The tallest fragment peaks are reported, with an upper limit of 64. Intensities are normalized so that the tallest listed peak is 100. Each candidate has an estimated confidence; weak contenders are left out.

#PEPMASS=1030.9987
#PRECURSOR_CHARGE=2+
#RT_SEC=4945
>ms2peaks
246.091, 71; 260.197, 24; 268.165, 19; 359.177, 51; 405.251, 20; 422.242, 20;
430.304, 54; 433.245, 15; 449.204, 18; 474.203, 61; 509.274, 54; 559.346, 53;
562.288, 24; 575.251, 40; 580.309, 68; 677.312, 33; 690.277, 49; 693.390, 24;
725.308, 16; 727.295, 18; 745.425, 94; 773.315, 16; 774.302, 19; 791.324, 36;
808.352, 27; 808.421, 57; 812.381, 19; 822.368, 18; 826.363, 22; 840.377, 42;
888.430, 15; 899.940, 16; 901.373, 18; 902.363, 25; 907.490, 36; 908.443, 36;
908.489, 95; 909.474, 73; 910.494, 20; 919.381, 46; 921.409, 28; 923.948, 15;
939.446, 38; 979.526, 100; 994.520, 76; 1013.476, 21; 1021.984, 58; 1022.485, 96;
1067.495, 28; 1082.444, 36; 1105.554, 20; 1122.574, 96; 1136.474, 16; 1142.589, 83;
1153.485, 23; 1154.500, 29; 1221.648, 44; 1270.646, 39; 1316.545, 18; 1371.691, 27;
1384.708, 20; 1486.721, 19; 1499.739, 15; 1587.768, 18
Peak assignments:
- y_2 +LK, 260.197
- y_4 +GI, 430.304
- y_5 +E, 559.346
- y_6 +W, 745.425
- y_7 +Y, 908.489
- y_8 +A, 979.526
- y_9 +Y, 1142.589
- y_10 +Q, 1270.646
- y_11 +T, 1371.691
- y_12 +D, 1486.721
- y_13 +T, 1587.768
- y_15++ +ID, 908.443
- b_2 +MN, 246.091
- b_3 +I, 359.177
- b_4 +D, 474.203
- b_5 +T, 575.251
- b_6 +D, 690.277
- b_7 +T, 791.324
- b_8 +Q, 919.381
- b_9 +Y, 1082.444
- b_10 +A, 1153.485
- b_11 +Y, 1316.545
- b_7-H2O, 773.315
- b_7-NH3, 774.302
- b_8-H2O, 901.373
- b_8-NH3, 902.363
- prec-H2O++, 1021.984
- prec-H2O++ 13C, 1022.485
First choice: MNIDTDTQYAYWEGILK
Confidence: 0.90
Next best: none in contention
Modifications: none
Formula: C93H137N21O30S
Calculated monoisotopic mass: 2059.9561 Da
Precursor error: +13.0 ppm
Matched intensity: 54%
Cleavages seen: 13 of 16
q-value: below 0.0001
Protein: fructose-bisphosphate aldolase (XAT740_LOCUS37046, A0A815PTE9)

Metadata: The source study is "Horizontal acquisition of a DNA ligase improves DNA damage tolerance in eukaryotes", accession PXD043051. Sample source (organism): Adineta vaga. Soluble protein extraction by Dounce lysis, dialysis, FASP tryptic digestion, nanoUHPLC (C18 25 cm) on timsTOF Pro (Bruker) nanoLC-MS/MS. Sample details: material: whole animal soluble protein extract. The digesting enzyme was trypsin. Mass spectrometer used: timsTOF Pro.